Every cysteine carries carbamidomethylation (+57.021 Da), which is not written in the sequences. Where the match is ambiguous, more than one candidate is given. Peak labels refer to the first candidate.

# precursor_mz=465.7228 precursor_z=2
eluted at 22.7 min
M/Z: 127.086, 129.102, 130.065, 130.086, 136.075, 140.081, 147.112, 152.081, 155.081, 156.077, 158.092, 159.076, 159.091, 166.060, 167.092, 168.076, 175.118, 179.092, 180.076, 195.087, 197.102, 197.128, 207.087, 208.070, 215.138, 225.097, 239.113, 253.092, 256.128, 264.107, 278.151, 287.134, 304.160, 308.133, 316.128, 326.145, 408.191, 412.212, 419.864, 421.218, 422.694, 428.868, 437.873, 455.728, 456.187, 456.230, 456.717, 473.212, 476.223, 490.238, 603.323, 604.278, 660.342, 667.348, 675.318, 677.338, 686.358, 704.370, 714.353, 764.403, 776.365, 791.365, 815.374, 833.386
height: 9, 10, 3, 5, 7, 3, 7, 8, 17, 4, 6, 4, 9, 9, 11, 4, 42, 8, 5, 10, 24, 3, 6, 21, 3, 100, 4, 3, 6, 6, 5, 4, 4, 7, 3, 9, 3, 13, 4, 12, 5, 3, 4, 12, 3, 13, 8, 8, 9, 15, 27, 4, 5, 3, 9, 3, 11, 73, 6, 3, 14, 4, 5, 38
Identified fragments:
175.118  y1
833.386  y7
155.081  b2
776.365  y6
675.318  y5
159.091  immonium W
476.223  y3
127.086  a2
456.717  parent-H2O 2+
158.092  y1-NH3
256.128  b3
815.374  y7-H2O
604.278  y4
408.191  y7-H2O 2+
Best match: PGTAQWDR, 99%
Monoisotopic mass: 929.4355 Da; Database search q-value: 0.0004; Protein: Titin (Ttn, A2ASS6); Measured neutral mass: 929.431 Da; Stretches of unproven order: W6-D7

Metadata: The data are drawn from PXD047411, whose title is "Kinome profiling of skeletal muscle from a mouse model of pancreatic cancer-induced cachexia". The sample was obtained from Mus musculus. Conditions of this sample: strain: C57BL/6J; material: quadriceps muscle; extract: multiplexed kinase inhibitor bead enrichment. The proteins had been digested by trypsin. Instrument and fragmentation method: Q Exactive HF, HCD.